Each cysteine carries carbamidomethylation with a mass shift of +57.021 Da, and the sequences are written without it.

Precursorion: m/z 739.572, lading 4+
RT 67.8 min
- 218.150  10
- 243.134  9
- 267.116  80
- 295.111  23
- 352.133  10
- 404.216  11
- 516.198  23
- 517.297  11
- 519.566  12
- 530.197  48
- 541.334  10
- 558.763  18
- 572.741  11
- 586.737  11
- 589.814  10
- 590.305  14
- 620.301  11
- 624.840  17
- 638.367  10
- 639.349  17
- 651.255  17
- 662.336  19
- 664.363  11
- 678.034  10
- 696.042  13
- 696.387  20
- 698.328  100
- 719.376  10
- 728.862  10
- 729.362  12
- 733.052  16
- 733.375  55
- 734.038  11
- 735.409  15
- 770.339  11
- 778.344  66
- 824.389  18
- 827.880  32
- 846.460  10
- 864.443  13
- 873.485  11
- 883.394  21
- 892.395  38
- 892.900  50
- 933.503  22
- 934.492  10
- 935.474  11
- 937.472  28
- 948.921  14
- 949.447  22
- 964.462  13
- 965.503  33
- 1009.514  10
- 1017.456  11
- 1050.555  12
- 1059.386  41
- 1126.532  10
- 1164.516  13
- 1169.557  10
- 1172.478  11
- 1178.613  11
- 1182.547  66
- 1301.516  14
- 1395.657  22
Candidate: ICEHEM(ox)NEIEVCPECYLAACQKR (confidence 0.90)
Molecular formula: C120H191N35O42S5 | Calculated mass: 2954.2489 Da | Protein match: MYND-type zinc finger-containing chromatin reader ZMYND8 (ZMYND8, Q9ULU4) | Protein positions: 244-266 | Measured neutral mass: 2954.259 Da
Explained peaks: b8²⁺ = 530.197, b9²⁺ = 586.737, b10²⁺ = 651.255, y5 = 662.336, y11²⁺ = 698.328, y6 = 733.375, y12²⁺ = 778.344, y13²⁺ = 827.880, y7 = 846.460, y14-H2O²⁺ = 883.394, y14²⁺ = 892.395, y14²⁺ isotope = 892.900, y8 = 1009.514, b8 = 1059.386, y9 = 1169.557, b9 = 1172.478, b10 = 1301.516, y11 = 1395.657
Probably co-isolated: MYGCTEAFLADAK/2 at m/z 738.83, with y2 = 218.150, b2 = 295.111, b3 = 352.133, y4 = 404.216, y5 = 517.297, y6 = 664.363, y8 = 864.443, y11 = 1182.547

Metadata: The sample originates from Homo sapiens. Experimental condition: strain: U2OS; treatment: hydroxyurea; time: 24 h; extract: His10-SUMO-2 conjugate purification (denaturing). For digestion, trypsin was used. Fragmentation | HCD.